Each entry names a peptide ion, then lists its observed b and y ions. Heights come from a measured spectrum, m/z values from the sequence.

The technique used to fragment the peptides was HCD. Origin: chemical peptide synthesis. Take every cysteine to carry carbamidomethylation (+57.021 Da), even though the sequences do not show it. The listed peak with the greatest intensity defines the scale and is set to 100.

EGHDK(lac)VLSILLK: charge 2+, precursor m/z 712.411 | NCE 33
147.113 Th / 100 (y1)
260.197 Th / 88 (y2)
324.130 Th / 15 (b3)
373.281 Th / 28 (y3)
439.157 Th / 11 (b4)
469.733 Th / 7 (b8^2)
486.365 Th / 8 (y4)
573.397 Th / 13 (y5)
619.379 Th / 46 (y10^2)
639.273 Th / 20 (b5)
647.890 Th / 16 (y11^2)
686.481 Th / 27 (y6)
738.342 Th / 31 (b6)
785.549 Th / 14 (y7)
851.426 Th / 22 (b7)
938.458 Th / 38 (b8)
985.666 Th / 19 (y8)
1051.542 Th / 10 (b9)
1100.693 Th / 25 (y9)
1164.626 Th / 19 (b10)

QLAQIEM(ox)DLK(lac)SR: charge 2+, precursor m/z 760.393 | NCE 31
175.119 Th / 18 (y1)
242.150 Th / 20 (b2)
262.151 Th / 22 (y2)
313.187 Th / 100 (b3)
441.246 Th / 6 (b4)
462.267 Th / 1 (y3)
554.330 Th / 4 (b5)
683.372 Th / 3 (b6)
696.364 Th / 1 (y11^2)
837.413 Th / 1 (y6)
966.456 Th / 1 (y7)
1278.636 Th / 1 (y10)

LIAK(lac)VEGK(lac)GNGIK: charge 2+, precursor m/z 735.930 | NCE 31
147.113 Th / 17 (y1)
227.175 Th / 72 (b2)
260.197 Th / 1 (y2)
298.213 Th / 14 (b3)
317.218 Th / 10 (y3)
373.214 Th / 1 (y7^2)
392.234 Th / 1 (b7^2)
431.261 Th / 7 (y4)
437.735 Th / 1 (y8^2)
488.283 Th / 33 (y5)
492.292 Th / 1 (b8^2)
498.329 Th / 19 (b4)
587.327 Th / 10 (y10^2)
597.397 Th / 6 (b5)
622.846 Th / 6 (y11^2)
688.399 Th / 10 (y6)
726.440 Th / 1 (b6)
745.420 Th / 52 (y7)
783.461 Th / 1 (b7)
874.463 Th / 81 (y8)
973.531 Th / 100 (y9)
1154.642 Th / 1 (b10)
1173.647 Th / 25 (y10)
1244.684 Th / 53 (y11)
1357.769 Th / 2 (y12)

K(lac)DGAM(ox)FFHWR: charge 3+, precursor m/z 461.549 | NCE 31
175.119 Th / 71 (y1)
249.632 Th / 39 (y3^2)
296.126 Th / 17 (b5^2)
316.150 Th / 22 (b2)
361.198 Th / 62 (y2)
444.209 Th / 100 (b4)
470.218 Th / 12 (y6^2)
498.257 Th / 58 (y3)
505.737 Th / 4 (y7^2)
534.248 Th / 21 (y8^2)
591.244 Th / 7 (b5)
591.761 Th / 40 (y9^2)
645.326 Th / 49 (y4)
738.313 Th / 4 (b6)
792.394 Th / 53 (y5)
939.429 Th / 2 (y6)
1022.440 Th / 1 (b8)

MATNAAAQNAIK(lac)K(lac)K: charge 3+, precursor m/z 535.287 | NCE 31
147.113 Th / 99 (y1)
203.085 Th / 30 (b2)
274.176 Th / 8 (y3^2)
330.718 Th / 28 (y4^2)
347.229 Th / 66 (y2)
366.237 Th / 1 (y5^2)
418.175 Th / 3 (b4)
489.213 Th / 39 (b5)
547.345 Th / 96 (y3)
560.250 Th / 35 (b6)
631.287 Th / 36 (b7)
660.429 Th / 100 (y4)
731.466 Th / 37 (y5)
759.345 Th / 2 (b8)
873.388 Th / 8 (b9)
944.425 Th / 4 (b10)
973.568 Th / 10 (y7)
1044.605 Th / 6 (y8)
1115.642 Th / 3 (y9)